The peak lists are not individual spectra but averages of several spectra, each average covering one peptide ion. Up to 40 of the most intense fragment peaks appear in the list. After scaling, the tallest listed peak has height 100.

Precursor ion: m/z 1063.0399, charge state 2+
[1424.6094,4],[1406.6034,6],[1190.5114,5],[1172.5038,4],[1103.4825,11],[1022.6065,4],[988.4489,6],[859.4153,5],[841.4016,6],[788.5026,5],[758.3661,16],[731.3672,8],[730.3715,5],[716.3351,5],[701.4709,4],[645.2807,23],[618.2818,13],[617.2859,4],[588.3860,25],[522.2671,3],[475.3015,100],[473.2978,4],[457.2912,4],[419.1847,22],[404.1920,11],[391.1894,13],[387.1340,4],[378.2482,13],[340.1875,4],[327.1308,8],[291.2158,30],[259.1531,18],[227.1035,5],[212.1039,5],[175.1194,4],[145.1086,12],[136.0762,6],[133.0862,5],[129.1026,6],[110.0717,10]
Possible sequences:
* (+144.10)-NC(+57.02)PELTEDSFSILPSK(+144.10) (prob. 99%)
Molecular formula: C87[13C]6H149N21[15N]2O31S | Bonds covered: 14 of 15
Peak labels:
| m/z | ion |
|---|---|
| 475.3015 | y3 |
| 291.2158 | y1 |
| 588.3860 | y4 |
| 645.2807 | b4 |
| 419.1847 | b2 |
| 259.1531 | b1 |
| 758.3661 | b5 |
| 391.1894 | a2 |
| 378.2482 | y2 |
| 145.1086 | tag ion |
| 1103.4825 | b8 |
| 841.4016 | b6-H2O |
| 988.4489 | b7 |
| 1406.6034 | b11-H2O |
| 788.5026 | y6 |
| 227.1035 | internal PE |
| 730.3715 | a5 |
| 1190.5114 | b9 |
| 859.4153 | b6 |
| 1022.6065 | y8 |
| 617.2859 | a4 |
| 387.1340 | internal C(+57.02)PE |
| 457.2912 | y3-H2O |
| 1172.5038 | b9-H2O |
| 1424.6094 | b11 |
| 701.4709 | y5 |
| 340.1875 | internal PEL |

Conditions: The sample was obtained from Plasmodium falciparum. Ion dissociation was performed by HCD.